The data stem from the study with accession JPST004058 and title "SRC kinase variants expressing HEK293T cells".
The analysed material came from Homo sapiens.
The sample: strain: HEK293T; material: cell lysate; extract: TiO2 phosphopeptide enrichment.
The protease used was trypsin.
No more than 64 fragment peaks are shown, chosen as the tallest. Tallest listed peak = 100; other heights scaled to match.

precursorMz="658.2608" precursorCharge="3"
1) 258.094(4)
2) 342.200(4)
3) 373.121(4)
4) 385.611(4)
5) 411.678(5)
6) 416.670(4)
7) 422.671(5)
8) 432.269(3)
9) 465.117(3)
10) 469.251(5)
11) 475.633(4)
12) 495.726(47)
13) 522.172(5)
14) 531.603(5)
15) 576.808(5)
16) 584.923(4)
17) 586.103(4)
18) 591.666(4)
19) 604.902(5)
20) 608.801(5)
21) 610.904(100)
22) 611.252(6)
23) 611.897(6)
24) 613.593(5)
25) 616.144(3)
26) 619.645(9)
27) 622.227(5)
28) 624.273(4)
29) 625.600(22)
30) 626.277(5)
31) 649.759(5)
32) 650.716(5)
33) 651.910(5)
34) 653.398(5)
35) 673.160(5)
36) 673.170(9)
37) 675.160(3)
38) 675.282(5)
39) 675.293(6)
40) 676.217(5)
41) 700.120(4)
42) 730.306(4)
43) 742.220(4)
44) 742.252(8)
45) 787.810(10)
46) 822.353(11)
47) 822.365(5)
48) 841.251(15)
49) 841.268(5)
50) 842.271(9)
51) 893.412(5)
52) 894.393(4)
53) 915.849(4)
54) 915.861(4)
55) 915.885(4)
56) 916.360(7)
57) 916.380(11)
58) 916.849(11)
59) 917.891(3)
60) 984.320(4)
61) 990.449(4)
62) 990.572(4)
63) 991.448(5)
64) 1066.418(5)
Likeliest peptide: AAPC(cam)DY(ph)GPAPAFY(ph)REK - 90%
Mods: carbamidomethylation on C4, phosphorylation on Y6 and phosphorylation on Y13
Theoretical neutral mass: 1971.7628 Da
Explained intensity: 41%
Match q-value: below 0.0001
Fragment ions:
1) 258.094(4) "?"
2) 342.200(4) "?"
3) 373.121(4) "?"
4) 385.611(4) "?"
5) 411.678(5) "y5^2"
6) 416.670(4) "?"
7) 422.671(5) "?"
8) 432.269(3) "?"
9) 465.117(3) "?"
10) 469.251(5) "?"
11) 475.633(4) "?"
12) 495.726(47) "y7^2"
13) 522.172(5) "?"
14) 531.603(5) "?"
15) 576.808(5) "?"
16) 584.923(4) "?"
17) 586.103(4) "?"
18) 591.666(4) "?"
19) 604.902(5) "?"
20) 608.801(5) "?"
21) 610.904(100) "y14^3"
22) 611.252(6) "?"
23) 611.897(6) "?"
24) 613.593(5) "?"
25) 616.144(3) "?"
26) 619.645(9) "?"
27) 622.227(5) "?"
28) 624.273(4) "?"
29) 625.600(22) "prec-98^3"
30) 626.277(5) "?"
31) 649.759(5) "?"
32) 650.716(5) "?"
33) 651.910(5) "?"
34) 653.398(5) "?"
35) 673.160(5) "?"
36) 673.170(9) "?"
37) 675.160(3) "?"
38) 675.282(5) "y4"
39) 675.293(6) "?"
40) 676.217(5) "?"
41) 700.120(4) "?"
42) 730.306(4) "?"
43) 742.220(4) "?"
44) 742.252(8) "?"
45) 787.810(10) "?"
46) 822.353(11) "y5"
47) 822.365(5) "?"
48) 841.251(15) "?"
49) 841.268(5) "?"
50) 842.271(9) "?"
51) 893.412(5) "?"
52) 894.393(4) "?"
53) 915.849(4) "y14^2"
54) 915.861(4) "?"
55) 915.885(4) "?"
56) 916.360(7) "?"
57) 916.380(11) "?"
58) 916.849(11) "?"
59) 917.891(3) "?"
60) 984.320(4) "?"
61) 990.449(4) "y7"
62) 990.572(4) "?"
63) 991.448(5) "y7 13C"
64) 1066.418(5) "?"